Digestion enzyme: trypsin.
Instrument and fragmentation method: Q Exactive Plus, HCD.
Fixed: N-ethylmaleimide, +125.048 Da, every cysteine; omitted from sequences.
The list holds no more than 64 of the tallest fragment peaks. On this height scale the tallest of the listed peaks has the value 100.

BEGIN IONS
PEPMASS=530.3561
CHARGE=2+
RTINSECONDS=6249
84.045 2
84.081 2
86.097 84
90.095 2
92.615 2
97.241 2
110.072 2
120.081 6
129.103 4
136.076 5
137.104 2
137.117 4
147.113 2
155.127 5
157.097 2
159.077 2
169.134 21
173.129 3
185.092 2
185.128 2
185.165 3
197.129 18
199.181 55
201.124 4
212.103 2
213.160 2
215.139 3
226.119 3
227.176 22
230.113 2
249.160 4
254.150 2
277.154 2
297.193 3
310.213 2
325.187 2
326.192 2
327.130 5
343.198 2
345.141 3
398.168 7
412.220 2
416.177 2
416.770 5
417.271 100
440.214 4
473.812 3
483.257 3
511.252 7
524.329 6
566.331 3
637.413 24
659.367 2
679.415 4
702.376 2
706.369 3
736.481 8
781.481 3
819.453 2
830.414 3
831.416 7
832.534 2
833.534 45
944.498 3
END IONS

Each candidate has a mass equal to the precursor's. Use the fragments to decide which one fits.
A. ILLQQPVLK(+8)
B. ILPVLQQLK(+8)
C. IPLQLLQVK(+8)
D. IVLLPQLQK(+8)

B, peptide ILPVLQQLK(+8).

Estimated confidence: 99%
Ions assigned: 417.27 -> y7(2+); 86.10 -> imm. L/I; 199.18 -> a2; 833.53 -> y7; 637.41 -> y5; 227.18 -> b2; 169.13 -> PV-28 internal; 197.13 -> PV internal; 736.48 -> y6; 524.33 -> y4; 155.13 -> y1; 137.12 -> y1-18; 679.42 -> PVLQQL internal; 185.17 -> VL-28 internal; 566.33 -> PVLQQ internal; 473.81 -> y8(2+); 310.21 -> LPV internal; 84.05 -> imm. Q-17; 213.16 -> VL internal